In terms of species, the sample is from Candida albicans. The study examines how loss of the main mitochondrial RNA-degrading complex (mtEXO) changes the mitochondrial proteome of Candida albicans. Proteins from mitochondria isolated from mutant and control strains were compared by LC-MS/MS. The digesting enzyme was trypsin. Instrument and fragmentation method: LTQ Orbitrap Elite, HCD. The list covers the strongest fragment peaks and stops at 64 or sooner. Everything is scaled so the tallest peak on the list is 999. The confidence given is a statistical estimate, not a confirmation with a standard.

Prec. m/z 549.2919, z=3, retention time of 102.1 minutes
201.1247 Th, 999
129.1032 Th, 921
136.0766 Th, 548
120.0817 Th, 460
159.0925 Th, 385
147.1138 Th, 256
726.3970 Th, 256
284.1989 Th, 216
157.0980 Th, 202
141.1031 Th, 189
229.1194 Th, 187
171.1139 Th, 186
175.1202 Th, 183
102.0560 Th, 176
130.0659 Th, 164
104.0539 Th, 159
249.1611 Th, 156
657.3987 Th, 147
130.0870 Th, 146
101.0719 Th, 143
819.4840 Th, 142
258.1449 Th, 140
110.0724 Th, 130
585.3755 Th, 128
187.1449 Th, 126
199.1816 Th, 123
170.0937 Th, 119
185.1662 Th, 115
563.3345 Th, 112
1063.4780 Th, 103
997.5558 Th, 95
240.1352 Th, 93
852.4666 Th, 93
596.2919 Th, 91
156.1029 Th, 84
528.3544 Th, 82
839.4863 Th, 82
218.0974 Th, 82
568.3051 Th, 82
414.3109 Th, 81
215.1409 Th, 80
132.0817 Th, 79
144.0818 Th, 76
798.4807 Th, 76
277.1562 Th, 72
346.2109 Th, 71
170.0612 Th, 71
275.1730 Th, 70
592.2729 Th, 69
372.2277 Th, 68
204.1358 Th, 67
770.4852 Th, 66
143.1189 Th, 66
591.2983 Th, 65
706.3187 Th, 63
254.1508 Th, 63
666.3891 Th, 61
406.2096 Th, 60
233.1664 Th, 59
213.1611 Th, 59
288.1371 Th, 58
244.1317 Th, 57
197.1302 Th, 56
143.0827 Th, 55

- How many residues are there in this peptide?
  Residue count: 14.

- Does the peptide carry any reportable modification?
  The answer is no.

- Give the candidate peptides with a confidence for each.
  - DILLKDELDNMAQK - 99%

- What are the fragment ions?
  101.0719,Imm-Q
102.0560,Imm-E
104.0539,Imm-M
129.1032,y(1)-18
130.0870,y(1)-17
147.1138,y(1)
201.1247,a(2)
229.1194,b(2)
258.1449,y(2)-17
275.1730,y(2)
346.2109,y(3)
591.2983,y(5)
596.2919,y(10)(2+)
706.3187,y(6)
1063.4780,y(9)
Probably co-isolated: VGTLYQFLR, charge 2, m/z 548.81; its peaks: b(2) 157.0980, y(1) 175.1202, y(4) 563.3345, y(5) 726.3970, y(6) 839.4863, y(8) 997.5558